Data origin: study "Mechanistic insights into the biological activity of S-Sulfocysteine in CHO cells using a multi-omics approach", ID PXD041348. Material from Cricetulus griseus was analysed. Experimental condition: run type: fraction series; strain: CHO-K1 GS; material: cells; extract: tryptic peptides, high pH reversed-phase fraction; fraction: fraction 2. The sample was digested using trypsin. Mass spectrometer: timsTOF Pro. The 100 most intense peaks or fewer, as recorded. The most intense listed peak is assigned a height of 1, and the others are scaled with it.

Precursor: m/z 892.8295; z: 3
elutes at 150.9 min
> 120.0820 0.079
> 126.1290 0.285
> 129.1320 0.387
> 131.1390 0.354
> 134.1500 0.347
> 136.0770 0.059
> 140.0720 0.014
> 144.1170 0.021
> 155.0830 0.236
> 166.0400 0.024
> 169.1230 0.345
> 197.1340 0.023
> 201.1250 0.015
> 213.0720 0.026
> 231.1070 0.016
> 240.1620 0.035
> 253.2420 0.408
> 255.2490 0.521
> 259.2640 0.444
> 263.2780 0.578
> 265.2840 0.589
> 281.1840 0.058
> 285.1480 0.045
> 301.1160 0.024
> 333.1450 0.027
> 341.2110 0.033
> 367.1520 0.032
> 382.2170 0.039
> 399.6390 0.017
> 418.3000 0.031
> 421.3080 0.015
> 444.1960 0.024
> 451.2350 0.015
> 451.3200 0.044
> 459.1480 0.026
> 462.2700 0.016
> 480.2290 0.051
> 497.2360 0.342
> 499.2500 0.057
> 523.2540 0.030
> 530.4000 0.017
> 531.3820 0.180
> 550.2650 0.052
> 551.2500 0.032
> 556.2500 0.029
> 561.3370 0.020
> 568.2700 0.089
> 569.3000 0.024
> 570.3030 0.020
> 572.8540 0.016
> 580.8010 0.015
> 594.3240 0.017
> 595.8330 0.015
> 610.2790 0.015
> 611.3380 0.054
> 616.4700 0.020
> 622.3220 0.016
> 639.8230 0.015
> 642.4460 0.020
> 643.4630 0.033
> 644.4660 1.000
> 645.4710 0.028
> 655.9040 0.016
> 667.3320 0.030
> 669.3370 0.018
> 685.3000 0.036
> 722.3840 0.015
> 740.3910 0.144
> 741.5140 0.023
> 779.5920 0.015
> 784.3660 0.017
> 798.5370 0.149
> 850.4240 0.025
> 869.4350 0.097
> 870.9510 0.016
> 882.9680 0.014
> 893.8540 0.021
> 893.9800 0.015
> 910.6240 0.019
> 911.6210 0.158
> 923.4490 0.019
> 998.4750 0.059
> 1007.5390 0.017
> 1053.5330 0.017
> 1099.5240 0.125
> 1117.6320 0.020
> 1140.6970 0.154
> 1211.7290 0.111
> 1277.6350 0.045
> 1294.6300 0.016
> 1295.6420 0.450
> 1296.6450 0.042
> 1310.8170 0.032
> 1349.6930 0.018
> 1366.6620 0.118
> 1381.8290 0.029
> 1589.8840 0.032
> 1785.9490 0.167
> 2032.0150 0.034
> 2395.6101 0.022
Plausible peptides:
1. [TMTpro]-ILIPGINDAVAPVTEEEC[Carbamidomethyl]K[TMTpro], 99%
Modified residues: a TMTpro tag on the N-terminus, carbamidomethylation on C18 and a TMTpro tag on K19 | Calculated mass: 2675.4701 Da | Bonds covered: 14 of 18 | Source protein: Cytosolic non-specific dipeptidase (Cndp2, G3I692) | Organism: Cricetulus griseus | Neutral mass: 2675.467 Da
Peak labels: reporter ion 126.1290, reporter ion 129.1320, reporter ion 131.1390, reporter ion 134.1500, internal NDA 301.1160, b1 418.3000, y1 451.3200, internal PGIND 497.2360, b2 531.3820, y6²⁺ 550.2650, internal PGINDA 568.2700, y2-NH3 594.3240, a3 616.4700, b3 644.4660, b3 13C 645.4710, internal PVTEEE 685.3000, y3-H2O 722.3840, y3 740.3910, b4 741.5140, b5 798.5370, y4 869.4350, b6 911.6210, y5 998.4750, y6 1099.5240, b8 1140.6970, b9 1211.7290, y8-H2O 1277.6350, y8 1295.6420, y8 13C 1296.6450, b11 1381.8290